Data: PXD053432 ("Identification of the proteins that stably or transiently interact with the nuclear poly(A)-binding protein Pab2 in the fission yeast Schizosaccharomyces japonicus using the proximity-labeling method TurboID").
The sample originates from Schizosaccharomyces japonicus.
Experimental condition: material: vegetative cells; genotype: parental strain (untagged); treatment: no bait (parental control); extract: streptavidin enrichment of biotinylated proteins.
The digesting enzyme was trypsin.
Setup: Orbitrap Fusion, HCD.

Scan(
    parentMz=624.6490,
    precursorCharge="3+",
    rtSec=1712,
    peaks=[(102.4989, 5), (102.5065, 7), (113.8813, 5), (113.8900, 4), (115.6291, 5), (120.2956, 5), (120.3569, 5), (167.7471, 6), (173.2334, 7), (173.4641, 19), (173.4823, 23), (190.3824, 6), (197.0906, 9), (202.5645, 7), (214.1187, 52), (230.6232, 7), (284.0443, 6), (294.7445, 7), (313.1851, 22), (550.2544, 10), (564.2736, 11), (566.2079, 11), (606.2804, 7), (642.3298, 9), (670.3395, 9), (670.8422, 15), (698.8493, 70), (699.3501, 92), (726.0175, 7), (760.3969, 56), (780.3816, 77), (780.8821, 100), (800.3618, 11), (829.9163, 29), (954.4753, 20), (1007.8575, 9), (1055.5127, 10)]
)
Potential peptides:
* VNVYGGGVATGHPLGSSGSR (0.90)
Formula: C79H126N26O27 | Share of listed intensity explained: 74% | Backbone bonds with an ion: 7 of 19 | Taxon: Schizosaccharomyces japonicus
Fragment ions: 197.0906 b2-NH3 | 214.1187 b2 | 313.1851 b3 | 550.2544 y6 | 670.3395 y15 2+ | 670.8422 y15 2+ iso1 | 698.8493 y16 2+ | 699.3501 y16 2+ iso1 | 760.3969 y8 | 780.3816 y17 2+ | 780.8821 y17 2+ iso1 | 829.9163 y18 2+ | 954.4753 y10